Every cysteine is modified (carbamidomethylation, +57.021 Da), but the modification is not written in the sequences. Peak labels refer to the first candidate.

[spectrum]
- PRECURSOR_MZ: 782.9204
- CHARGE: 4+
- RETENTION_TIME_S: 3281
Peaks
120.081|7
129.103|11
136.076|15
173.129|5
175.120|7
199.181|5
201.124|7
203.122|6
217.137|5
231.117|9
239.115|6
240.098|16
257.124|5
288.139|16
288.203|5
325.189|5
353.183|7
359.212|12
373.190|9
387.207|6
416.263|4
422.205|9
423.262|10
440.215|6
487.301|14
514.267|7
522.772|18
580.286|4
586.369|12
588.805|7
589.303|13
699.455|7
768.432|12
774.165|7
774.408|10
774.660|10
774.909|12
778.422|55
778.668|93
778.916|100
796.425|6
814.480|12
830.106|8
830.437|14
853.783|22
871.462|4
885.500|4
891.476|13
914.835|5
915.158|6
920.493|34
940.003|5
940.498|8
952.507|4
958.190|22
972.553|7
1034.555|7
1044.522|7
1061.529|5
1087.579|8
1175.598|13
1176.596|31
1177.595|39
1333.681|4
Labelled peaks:
m/z 1044.522: y9
m/z 522.772: y9^2+
m/z 580.286: y10^2+
m/z 871.462: y15^2+
m/z 796.425: y20^3+
m/z 830.106: y21^3+
m/z 853.783: y22^3+
m/z 891.476: y23^3+
m/z 920.493: y24^3+
m/z 958.190: y25^3+
m/z 257.124: b2
m/z 239.115: b2-H2O
m/z 240.098: b2-NH3
m/z 353.183: b3-NH3
m/z 440.215: b4-NH3
m/z 1034.555: b18-NH3^2+
m/z 778.422: precursor-H2O^4+
m/z 778.668: precursor-NH3^4+
m/z 778.916: precursor-NH3^4+ 13C
m/z 830.437: y21^3+ 13C
First choice: QQISLATQMVRMILKIDDIRKPGESEE (prob. 90%)
Modified residues: none | Molecular formula: C133H230N38O44S2 | Monoisotopic mass: 3127.6370 Da | Precursor error: +5.0 ppm | Matched intensity: 52% | Protein's organism: Homo sapiens | Precursor neutral mass: 3127.652 Da | Residues the ladder does not order: Q8-M12, I13-D17, I19-E27

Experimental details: Sample origin: Homo sapiens. The data were collected using HCD fragmentation.